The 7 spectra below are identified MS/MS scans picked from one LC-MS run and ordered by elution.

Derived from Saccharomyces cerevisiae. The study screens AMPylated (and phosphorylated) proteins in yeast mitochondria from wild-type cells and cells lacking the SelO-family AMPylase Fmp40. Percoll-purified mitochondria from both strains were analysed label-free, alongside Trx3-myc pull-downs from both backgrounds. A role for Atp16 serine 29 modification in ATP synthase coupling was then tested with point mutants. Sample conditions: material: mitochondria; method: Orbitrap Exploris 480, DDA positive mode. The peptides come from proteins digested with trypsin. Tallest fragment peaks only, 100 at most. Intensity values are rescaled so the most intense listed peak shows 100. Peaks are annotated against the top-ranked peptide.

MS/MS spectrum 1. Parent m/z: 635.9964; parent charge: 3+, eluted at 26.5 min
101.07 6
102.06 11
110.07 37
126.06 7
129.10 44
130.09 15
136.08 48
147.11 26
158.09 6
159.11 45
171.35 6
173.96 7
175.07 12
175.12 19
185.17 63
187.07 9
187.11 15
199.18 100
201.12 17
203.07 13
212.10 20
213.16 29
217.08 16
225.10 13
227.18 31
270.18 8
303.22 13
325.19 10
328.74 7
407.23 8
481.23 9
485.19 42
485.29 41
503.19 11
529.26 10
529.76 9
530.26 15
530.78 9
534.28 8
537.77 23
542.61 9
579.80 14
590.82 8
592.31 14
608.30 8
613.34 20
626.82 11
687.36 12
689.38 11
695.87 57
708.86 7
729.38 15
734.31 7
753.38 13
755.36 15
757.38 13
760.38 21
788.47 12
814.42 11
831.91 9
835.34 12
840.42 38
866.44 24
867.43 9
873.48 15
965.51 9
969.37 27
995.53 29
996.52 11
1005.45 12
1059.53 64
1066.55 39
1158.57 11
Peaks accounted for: y1 147.11, y5 592.31, y6 729.38, y7 866.44, y8 965.51, y9 1066.55, y12++ 695.87, y13++ 753.38, y15++ 840.42, b2 227.18, y1-H2O 129.10, y1-NH3 130.09, y12-NH3++ 687.36, y15-NH3++ 831.91, a2 199.18, int(PNI) 325.19, immonium H 110.07
Top candidate: IISSDPNITVHHMSNLK
Confidence: 90%
Other candidates: -
Precursor neutral mass: 1904.967 Da
Order taken from the database: P6-I8, M13-L16
Probably mixed in: IVGELM[Oxidation]QPGGVR/2 at m/z 636.34, with y1 175.12, b2 213.16, b3 270.18, y5 485.29, y6 613.34, y7 760.38, y10 1059.53

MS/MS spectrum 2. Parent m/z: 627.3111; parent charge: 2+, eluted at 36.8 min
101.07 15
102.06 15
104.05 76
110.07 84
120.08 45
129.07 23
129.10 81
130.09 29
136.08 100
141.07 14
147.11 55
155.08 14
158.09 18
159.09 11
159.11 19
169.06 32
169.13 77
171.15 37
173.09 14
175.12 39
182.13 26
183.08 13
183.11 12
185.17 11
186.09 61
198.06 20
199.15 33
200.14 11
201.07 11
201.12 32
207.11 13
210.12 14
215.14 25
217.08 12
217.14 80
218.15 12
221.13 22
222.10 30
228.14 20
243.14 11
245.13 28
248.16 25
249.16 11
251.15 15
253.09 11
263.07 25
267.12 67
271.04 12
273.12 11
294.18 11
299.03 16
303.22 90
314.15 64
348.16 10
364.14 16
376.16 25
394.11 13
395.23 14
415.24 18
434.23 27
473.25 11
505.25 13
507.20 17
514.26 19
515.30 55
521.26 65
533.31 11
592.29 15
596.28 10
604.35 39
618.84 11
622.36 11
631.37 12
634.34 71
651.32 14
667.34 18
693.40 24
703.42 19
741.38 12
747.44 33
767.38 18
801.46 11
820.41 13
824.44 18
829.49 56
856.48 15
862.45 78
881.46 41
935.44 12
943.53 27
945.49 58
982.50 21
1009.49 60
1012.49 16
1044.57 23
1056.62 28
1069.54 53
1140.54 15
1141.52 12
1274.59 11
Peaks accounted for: y1 147.11, y2 248.16, y4 434.23, y5 521.26, y6 634.34, y7 747.44, y8 862.45, y9 1009.49, y9++ 505.25, y10 1140.54, b2 245.13, b4 507.20, b7 820.41, y1-H2O 129.10, y1-NH3 130.09, y9-CH4SO 945.49, y9-CH4SO++ 473.25, a2 217.14, int(M[Oxidation]DI) 376.16, int(MM[Oxidation]D) 394.11, immonium E 102.06, immonium M 104.05
Top candidate: LMM[Oxidation]DIISGETK
Confidence: 99%
Other candidates: -
Precursor neutral mass: 1252.608 Da
Order taken from the database: G8-E9

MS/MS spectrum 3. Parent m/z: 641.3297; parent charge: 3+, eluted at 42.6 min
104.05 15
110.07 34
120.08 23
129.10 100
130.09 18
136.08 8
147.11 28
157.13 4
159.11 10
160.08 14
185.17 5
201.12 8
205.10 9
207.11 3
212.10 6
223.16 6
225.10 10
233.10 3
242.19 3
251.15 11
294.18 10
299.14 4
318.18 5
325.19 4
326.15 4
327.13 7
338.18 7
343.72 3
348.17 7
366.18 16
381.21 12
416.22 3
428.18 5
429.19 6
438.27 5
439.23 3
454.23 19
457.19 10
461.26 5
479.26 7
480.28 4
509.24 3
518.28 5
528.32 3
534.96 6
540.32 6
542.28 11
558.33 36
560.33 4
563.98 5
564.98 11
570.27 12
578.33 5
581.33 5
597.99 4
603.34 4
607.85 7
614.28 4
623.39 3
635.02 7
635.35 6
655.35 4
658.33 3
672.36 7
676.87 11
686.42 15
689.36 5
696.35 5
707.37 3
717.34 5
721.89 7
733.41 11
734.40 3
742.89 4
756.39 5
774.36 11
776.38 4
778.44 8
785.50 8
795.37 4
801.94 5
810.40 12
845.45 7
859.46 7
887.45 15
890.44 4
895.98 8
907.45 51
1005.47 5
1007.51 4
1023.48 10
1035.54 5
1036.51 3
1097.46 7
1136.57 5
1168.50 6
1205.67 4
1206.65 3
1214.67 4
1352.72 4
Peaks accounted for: y1 147.11, y2 294.18, y3 381.21, y4 480.28, y5 581.33, y6 696.35, y7 810.40, y8 907.45, y8++ 454.23, y9 1035.54, y9++ 518.28, y11 1205.67, y11++ 603.34, y12 1352.72, y12++ 676.87, y13++ 733.41, y14++ 801.94, y14+++ 534.96, y15++ 845.45, y15+++ 563.98, y16++ 895.98, b2 233.10, b4 457.19, b5 570.27, b6 717.34, b7 774.36, b8 887.45, y1-H2O 129.10, y1-NH3 130.09, y8-NH3 890.44, a2 205.10, a4 429.19, a5 542.28, a8 859.46, int(TV) 201.12, int(PN) 212.10, int(HL-CO) 223.16, int(SH) 225.10, int(LK) 242.19, int(HL) 251.15, int(LFG) 318.18, int(TSH) 326.15, int(PND) 327.13, int(SHL) 338.18, int(PNDT) 428.18, int(TSHL) 439.23, int(PNDTVS) 614.28, immonium M 104.05, immonium H 110.07, immonium F 120.08
Top candidate: MTSHLFGLKPNDTVSFK
Confidence: 99%
Other candidates: -
Precursor neutral mass: 1920.967 Da
Order taken from the database: none

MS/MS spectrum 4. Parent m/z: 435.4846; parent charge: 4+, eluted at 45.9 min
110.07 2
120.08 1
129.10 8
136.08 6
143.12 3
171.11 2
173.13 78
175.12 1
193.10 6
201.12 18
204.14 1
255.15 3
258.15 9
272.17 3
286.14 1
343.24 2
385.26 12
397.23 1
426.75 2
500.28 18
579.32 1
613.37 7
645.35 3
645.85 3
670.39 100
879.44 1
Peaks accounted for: y2 204.14, y5 579.32, y7 879.44, y11++ 645.35, y1-H2O 129.10, a2 193.10, immonium H 110.07, immonium F 120.08, immonium Y 136.08, y11++ 13C 645.85
Top candidate: GYTKPSLLYHFVEGK
Confidence: 90%
Other candidates: -
Precursor neutral mass: 1737.909 Da
Order taken from the database: G1-K4, P5-L8, Y9-H10, F11-E13, G14-K15

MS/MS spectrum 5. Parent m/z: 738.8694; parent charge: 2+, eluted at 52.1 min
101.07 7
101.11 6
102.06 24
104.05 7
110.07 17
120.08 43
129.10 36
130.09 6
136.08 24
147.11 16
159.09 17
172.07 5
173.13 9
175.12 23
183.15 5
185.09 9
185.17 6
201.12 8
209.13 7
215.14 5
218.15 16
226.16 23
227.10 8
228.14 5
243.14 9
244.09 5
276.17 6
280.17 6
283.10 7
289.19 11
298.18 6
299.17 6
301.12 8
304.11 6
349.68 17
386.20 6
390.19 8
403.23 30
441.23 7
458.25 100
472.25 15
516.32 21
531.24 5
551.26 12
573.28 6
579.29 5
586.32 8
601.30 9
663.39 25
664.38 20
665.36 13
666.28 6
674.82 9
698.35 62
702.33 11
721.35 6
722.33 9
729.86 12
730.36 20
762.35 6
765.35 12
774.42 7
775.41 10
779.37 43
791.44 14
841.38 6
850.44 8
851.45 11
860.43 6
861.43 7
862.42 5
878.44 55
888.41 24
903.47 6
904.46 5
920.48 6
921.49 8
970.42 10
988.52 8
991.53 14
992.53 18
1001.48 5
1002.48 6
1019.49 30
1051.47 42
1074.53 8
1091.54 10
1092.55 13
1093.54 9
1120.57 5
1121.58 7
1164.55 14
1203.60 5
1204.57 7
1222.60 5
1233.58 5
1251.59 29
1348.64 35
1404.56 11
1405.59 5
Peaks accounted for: y1 175.12, y3 458.25, y4 573.28, y5 702.33, y6 888.41, y7 1051.47, y8 1164.55, y9 1251.59, y10 1348.64, y10++ 674.82, b2 226.16, b6 775.41, b7 904.46, b8 1019.49, y3-NH3 441.23, y9-H2O 1233.58, b2-NH3 209.13, b8-H2O 1001.48, a1 101.11, prec-H2O++ 729.86, prec-NH3++ 730.36, int(PSI-H2O) 280.17, int(PSI) 298.18, immonium E 102.06, immonium Y 136.08, immonium W 159.09
Top candidate: KPSIYWEDPWR
Confidence: 99%
Other candidates: -
Precursor neutral mass: 1475.724 Da
Order taken from the database: P9-W10

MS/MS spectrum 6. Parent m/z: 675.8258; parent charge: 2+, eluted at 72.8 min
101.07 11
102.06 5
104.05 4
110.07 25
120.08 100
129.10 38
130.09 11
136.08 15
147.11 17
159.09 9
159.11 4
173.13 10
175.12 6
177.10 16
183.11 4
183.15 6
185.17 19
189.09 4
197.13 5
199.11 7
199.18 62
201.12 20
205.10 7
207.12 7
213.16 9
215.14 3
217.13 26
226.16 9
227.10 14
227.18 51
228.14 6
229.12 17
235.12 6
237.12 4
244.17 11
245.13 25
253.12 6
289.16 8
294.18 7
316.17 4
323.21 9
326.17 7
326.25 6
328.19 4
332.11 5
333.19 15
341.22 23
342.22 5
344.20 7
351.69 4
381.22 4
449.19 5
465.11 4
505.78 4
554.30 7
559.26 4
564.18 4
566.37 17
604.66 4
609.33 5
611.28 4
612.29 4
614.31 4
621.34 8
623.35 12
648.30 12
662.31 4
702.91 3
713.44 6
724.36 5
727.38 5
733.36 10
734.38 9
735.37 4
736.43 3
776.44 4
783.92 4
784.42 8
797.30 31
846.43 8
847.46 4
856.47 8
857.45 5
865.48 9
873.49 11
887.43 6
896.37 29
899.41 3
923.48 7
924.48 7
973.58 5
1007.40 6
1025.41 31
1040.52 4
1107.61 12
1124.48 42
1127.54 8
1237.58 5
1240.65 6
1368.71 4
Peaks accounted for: y1 147.11, y2 333.19, y5 648.30, y6 797.30, y7 896.37, y8 1025.41, y9 1124.48, y10 1237.58, b2 227.18, b3 326.25, y1-H2O 129.10, y1-NH3 130.09, y2-NH3 316.17, y8-H2O 1007.40, a2 199.18, int(VEV) 328.19, int(C[Methylthio]GEE) 465.11, immonium E 102.06, immonium W 159.09
Top candidate: LLVEVC[Methylthio]GEEWK
Confidence: 99%
Other candidates: -
Precursor neutral mass: 1349.637 Da
Order taken from the database: G7-E9

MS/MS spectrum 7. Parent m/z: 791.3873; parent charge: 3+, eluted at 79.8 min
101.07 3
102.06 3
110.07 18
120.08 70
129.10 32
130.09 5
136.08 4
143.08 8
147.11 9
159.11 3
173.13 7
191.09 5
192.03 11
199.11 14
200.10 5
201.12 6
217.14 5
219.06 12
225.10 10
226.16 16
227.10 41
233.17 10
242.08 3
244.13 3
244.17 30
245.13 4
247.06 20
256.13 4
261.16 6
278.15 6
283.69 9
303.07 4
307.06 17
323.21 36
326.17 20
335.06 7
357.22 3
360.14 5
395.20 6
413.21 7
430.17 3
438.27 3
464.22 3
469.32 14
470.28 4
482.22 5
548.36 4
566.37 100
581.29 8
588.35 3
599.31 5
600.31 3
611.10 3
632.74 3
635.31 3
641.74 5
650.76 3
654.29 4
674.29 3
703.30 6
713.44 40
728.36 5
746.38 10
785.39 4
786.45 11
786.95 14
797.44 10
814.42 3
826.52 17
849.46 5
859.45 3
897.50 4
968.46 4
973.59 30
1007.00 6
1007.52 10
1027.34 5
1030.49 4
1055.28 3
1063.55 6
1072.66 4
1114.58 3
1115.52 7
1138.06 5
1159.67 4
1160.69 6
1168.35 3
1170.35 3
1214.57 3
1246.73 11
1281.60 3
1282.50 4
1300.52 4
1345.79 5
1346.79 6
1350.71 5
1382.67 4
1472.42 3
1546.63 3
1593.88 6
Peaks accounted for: y1 147.11, y2 278.15, y5 654.29, y8 968.46, y9 1115.52, b2 225.10, b7 814.42, b9 1030.49, y1-H2O 129.10, y1-NH3 130.09, prec-H2O+++ 785.39, immonium E 102.06, immonium H 110.07, immonium F 120.08
Top candidate: HSIFSLETDKVFNTVFNDMK
Confidence: 90%
Other candidates: -
Precursor neutral mass: 2371.140 Da
Order taken from the database: H1-S2, I3-E7, T8-D9, K10-V11, N13-V15, F16-D18